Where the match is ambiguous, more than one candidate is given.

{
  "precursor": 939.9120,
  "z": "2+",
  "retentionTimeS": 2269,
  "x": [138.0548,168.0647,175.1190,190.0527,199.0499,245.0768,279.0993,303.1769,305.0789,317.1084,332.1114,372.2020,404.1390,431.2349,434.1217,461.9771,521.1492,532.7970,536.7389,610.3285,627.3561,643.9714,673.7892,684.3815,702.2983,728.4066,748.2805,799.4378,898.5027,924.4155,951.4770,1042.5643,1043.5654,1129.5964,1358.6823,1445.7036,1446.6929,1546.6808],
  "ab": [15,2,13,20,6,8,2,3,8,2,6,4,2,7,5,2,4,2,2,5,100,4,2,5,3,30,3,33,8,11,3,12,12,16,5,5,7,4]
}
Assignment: (ac)-M(ox)DESGGDSGSVATPVQQR
How sure: 0.99
Alternative assignments: none in contention
Mods: acetylation on the N-terminus and oxidation on M1
Precursor error: +1.8 ppm
Bond coverage: 13 of 17
From protein: Protein RER1A (RER1A, O48670)
Position in protein: 1-18
Stretches of unproven order: G5-D7, G9-S10, P14-V15
Assigned peaks: 175.1190 [y1]; 190.0527 [b1]; 245.0768 [int(DE)]; 303.1769 [y2]; 305.0789 [b2]; 317.1084 [int(SGGD)]; 431.2349 [y3]; 434.1217 [b3]; 521.1492 [b4]; 610.3285 [y5-NH3]; 627.3561 [y5]; 728.4066 [y6]; 799.4378 [y7]; 898.5027 [y8]; 1042.5643 [y10]; 1043.5654 [y10 M+1]; 1129.5964 [y11]; 1358.6823 [y14]; 1445.7036 [y15]

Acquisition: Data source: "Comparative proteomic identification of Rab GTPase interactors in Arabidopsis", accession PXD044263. Origin (species): Arabidopsis thaliana. Liquid-grown seedling roots treated with NAA; DTSSP crosslinking, microsome solubilisation in CHAPS, anti-GFP magnetic bead co-IP; short SDS-PAGE, in-gel trypsin digestion; C18 nanoLC 60 min gradient, Q Exactive HF, top-12 HCD. Experimental condition: strain: Col-0; material: roots; treatment: naphthyl acetic acid; dose: 5 µM; time: 3 days after treatment (17 days growth); medium: 0.3x Murashige and Skoog, 1% sucrose, liquid; extract: anti-GFP co-immunoprecipitation of crosslinked microsomes. Digestion of the proteins employed trypsin.